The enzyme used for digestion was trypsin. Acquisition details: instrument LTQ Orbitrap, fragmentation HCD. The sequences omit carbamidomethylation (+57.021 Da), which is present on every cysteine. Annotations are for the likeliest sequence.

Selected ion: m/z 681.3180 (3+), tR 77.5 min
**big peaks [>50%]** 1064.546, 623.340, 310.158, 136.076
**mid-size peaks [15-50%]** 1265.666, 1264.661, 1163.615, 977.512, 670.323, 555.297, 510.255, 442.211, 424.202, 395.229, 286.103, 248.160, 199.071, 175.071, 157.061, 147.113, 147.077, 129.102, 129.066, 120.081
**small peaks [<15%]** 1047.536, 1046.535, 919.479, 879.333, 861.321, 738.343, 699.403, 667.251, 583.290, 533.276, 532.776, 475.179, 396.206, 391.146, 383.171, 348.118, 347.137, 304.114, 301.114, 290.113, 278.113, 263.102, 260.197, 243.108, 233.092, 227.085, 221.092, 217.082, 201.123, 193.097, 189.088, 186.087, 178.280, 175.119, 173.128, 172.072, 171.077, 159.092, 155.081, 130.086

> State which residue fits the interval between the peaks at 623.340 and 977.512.
The difference is 354.172, which corresponds to lysine (K) with biotinylation, residue mass 354.173.

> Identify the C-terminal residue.
K, that is, lysine.

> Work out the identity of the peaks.
ion	m/z
y1 +K	147.113
y2 +T	248.160
y3 +F	395.229
y4 +D	510.255
y5 +L	623.340
y6 +K[Biotin]	977.512
y7 +S	1064.546
y7²⁺	532.776
y8 +V	1163.615
y9 +T	1264.661
b2 +SS	175.071
b3 +E	304.114
b4 +S	391.146
b9	879.333
y1-H2O	129.102
y1-NH3	130.086
y7-H2O	1046.535
b2-H2O	157.061
b3-H2O	286.103
b9-H2O	861.321
a2	147.077
internal-TV-CO	173.128
internal-GQ	186.087
internal-SE-CO	189.088
internal-SE-H2O	199.071
internal-TV	201.123
internal-SE	217.082
internal-DF	263.102
internal-DGQ	301.114
internal-SK[Biotin]-H2O	424.202
internal-SK[Biotin]	442.211
internal-SK[Biotin]L	555.297
internal-K[Biotin]LD	583.290
internal-SK[Biotin]LD	670.323
imm(F)	120.081
y7²⁺ M+1	533.276
y7-H2O M+1	1047.536
y9 M+1	1265.666

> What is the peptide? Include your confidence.
SSESSDGQTVSK[Biotin]LDFTK [0.90]

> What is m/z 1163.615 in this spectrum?
The peak at m/z 1163.615 is assigned to y8, which represents the last 8 residues (VSKLDFTK), charge 1+.

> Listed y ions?
y1, y2, y3, y4, y5, y6, y7, y8 and y9.

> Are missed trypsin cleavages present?
There are none.